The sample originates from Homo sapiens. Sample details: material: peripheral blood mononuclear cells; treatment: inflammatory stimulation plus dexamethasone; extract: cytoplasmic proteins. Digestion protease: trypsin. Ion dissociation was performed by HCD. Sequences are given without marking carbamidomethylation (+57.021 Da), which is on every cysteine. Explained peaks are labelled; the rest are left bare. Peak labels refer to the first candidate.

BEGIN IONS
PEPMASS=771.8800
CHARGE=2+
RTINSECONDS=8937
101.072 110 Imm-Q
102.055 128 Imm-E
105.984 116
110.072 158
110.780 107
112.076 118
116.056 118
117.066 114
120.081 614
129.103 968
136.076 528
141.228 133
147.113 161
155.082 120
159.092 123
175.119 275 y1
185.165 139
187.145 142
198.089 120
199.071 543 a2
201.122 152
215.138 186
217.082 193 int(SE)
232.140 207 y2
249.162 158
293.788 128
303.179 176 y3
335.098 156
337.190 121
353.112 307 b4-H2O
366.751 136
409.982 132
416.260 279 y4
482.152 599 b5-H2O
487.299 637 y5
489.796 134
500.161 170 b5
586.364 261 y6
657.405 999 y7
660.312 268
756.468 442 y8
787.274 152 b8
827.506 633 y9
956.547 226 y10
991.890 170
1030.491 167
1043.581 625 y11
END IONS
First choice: (pyro)-QDGSESEAVAVALAGR 90%
Theoretical neutral mass: 1541.7322 Da | Precursor error: +8.6 ppm | Share of listed intensity explained: 55% | Cleavages seen: 11 of 15 | Protein: Rho GTPase-activating protein 45 (ARHGAP45, Q92619) | Species: Homo sapiens | Observed mass: 1541.745 Da